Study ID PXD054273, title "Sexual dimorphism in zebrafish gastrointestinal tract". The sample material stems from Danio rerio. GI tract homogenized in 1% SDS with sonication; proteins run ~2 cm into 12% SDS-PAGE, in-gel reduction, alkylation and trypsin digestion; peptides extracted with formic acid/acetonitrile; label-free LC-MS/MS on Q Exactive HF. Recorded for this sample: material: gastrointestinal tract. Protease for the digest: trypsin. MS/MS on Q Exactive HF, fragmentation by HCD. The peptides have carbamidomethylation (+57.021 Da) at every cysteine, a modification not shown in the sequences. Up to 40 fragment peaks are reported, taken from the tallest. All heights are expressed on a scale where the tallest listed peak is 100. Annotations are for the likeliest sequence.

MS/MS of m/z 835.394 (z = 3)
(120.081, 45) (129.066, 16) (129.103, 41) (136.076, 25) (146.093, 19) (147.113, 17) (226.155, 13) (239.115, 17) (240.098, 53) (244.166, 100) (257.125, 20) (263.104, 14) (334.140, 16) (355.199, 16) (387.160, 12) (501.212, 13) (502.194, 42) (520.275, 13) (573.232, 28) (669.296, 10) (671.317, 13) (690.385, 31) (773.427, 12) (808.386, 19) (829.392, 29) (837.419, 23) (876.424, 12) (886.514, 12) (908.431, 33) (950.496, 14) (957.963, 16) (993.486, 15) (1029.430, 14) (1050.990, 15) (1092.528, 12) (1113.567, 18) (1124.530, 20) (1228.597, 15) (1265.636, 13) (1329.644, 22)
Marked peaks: 147.113 [y1]; 244.166 [y2]; 520.275 [y4]; 690.385 [y6]; 837.419 [y7]; 950.496 [y8]; 1113.567 [y9]; 1228.597 [y10]; 1329.644 [y11]; 908.431 [y15++]; 957.963 [y16++]; 993.486 [y17++]; 1050.990 [y18++]; 1124.530 [y19++]; 257.125 [b2]; 129.103 [y1-H2O]; 226.155 [y2-H2O]; 355.199 [y3-H2O]; 876.424 [y15-CH4SO++]; 1092.528 [y19-CH4SO++]; 239.115 [b2-H2O]; 240.098 [b2-NH3]; 501.212 [b4-H2O]; 502.194 [b4-NH3]; 573.232 [b5-NH3]; 671.317 [b6-H2O]; 1029.430 [b9-H2O]; 829.392 [precursor-H2O+++]; 263.104 [internal FD]; 334.140 [internal FDA]; 120.081 [Imm-F]; 136.076 [Imm-Y]
Candidate: QQFDAVNEDKTDYLM[Oxidation]GLFEPK
Probability: 99%
Close rivals: nothing close
PTMs: oxidation on M15; Chemical formula: C111H166N26O38S; Share of listed intensity explained: 87%; Cleavages seen: 14 of 20; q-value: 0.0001; Protein: Intestinal-type alkaline phosphatase isoform X1 (alpi.2, A0AC58IF05); Location: 279-299; Taxon: Danio rerio; Measured neutral mass: 2503.160 Da; Order not shown by the fragments: N7-K10, G16-L17, F18-E19